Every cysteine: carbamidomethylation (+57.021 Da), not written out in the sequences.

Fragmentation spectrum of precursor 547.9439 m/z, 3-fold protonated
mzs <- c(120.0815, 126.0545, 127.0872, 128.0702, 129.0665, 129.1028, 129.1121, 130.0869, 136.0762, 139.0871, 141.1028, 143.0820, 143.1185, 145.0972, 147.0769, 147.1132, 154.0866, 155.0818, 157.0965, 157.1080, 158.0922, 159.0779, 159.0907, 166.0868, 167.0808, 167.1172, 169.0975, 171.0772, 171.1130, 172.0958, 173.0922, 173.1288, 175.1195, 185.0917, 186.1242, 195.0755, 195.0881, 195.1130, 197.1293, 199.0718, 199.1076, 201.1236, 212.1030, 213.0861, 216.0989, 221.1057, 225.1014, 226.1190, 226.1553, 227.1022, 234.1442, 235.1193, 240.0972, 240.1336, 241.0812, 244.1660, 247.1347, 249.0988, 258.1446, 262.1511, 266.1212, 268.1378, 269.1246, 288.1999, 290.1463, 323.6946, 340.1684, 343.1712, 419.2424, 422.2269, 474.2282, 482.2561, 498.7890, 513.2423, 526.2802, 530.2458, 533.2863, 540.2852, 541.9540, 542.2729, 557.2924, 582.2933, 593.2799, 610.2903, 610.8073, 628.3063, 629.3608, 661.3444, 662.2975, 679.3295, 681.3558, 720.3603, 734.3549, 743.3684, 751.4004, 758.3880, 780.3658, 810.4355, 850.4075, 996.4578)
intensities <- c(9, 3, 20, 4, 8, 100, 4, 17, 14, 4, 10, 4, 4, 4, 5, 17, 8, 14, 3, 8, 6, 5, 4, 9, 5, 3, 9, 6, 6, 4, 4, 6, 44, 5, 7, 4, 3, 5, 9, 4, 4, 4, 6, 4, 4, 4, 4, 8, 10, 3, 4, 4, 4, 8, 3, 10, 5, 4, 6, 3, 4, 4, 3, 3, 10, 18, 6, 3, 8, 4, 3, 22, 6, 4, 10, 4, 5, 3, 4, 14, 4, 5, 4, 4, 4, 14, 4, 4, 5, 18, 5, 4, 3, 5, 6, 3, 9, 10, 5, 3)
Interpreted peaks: {"y1 +R": 175.1195, "y3 +PF": 419.2424, "y5^2 +AR": 323.6946, "y8^2 +TSE": 482.2561, "y11^2 +AAD": 610.8073, "y13^2 +QH": 743.3684, "b3 +RQH": 422.2269, "b4^2 +A": 247.1347, "b6 +AD": 679.3295, "b6^2": 340.1684, "b9 +TSE": 996.4578, "b13^2": 734.3549, "y1-H2O": 157.1080, "y1-NH3": 158.0922, "y5-NH3": 629.3608, "y6-NH3": 758.3880, "b2-NH3": 268.1378, "b6-NH3": 662.2975, "a1": 129.1121, "precursor-NH3^3": 542.2729, "imm(F)": 120.0815}
Interpretation: RQHAADTSEARPFR [99%]
PTMs: none | Mass error: -2.0 ppm | Intensity explained: 26% | Cleavages seen: 7 of 13 | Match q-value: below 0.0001 | Protein: SPATS2-like protein (SPATS2L, Q9NUQ6) | Protein positions: 511-524 | Organism: Homo sapiens | Precursor neutral mass: 1640.810 Da | Stretches of unproven order: Q2-H3, A5-D6, T7-E9, A10-R11, P12-F13

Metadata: The sample was sourced from Homo sapiens. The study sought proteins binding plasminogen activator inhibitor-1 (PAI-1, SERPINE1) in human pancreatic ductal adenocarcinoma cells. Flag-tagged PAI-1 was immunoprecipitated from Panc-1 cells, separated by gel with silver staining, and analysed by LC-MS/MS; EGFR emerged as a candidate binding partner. Recorded for this sample: strain: Panc-1; material: pancreatic ductal adenocarcinoma cells; treatment: pull-down with bait Flag-PAI-1; extract: anti-Flag immunoprecipitate. Peptides were produced with trypsin as the protease. Acquired on Q Exactive Plus with HCD.